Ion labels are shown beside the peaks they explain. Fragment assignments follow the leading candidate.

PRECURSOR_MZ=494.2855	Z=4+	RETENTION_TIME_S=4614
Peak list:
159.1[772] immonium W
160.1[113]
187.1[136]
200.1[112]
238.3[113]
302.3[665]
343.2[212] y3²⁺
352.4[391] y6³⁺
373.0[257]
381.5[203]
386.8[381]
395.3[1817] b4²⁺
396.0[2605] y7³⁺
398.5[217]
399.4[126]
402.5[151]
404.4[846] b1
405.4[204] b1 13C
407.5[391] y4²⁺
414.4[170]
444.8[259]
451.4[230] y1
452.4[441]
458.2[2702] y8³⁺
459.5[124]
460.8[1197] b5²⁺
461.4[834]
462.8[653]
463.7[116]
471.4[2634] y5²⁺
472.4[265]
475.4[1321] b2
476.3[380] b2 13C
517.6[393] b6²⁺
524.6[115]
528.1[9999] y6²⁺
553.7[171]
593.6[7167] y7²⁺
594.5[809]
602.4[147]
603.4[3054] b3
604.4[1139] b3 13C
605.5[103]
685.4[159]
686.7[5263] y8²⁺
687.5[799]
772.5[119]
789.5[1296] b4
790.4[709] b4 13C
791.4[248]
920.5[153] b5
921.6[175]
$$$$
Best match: (+304.21)-VAQWMIQQPHK(+304.21), 99%
Modified residues: a TMTpro tag on the N-terminus and a TMTpro tag on K11
Chemical formula: C78[13C]14H146N20[15N]4O21S
Monoisotopic mass: 1973.1166 Da
Bonds covered: 9 of 10
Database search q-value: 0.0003
Precursor neutral mass: 1973.113 Da

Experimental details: Organism(s): Homo sapiens. Proteome integral solubility alteration (PISA) thermal stability assays were used to find proteins whose thermostability changes with calcium, across human cell lysate, yeast lysate and mouse mitochondria. In these runs, HEK293T lysates treated with EGTA, calcium, magnesium or calcium plus magnesium were heated over a 42-62 °C gradient, and the soluble fractions were TMTpro-multiplexed and fractionated. Recorded for this sample: strain: HEK293T; material: cell lysate, soluble fraction after heating; treatment: thermal gradient 42-62 °C (PISA); fraction: 3. Peptides were generated by digestion with trypsin. How were the spectra acquired? On Orbitrap Eclipse, using CID. Fragment m/z values are accurate only to about 0.5.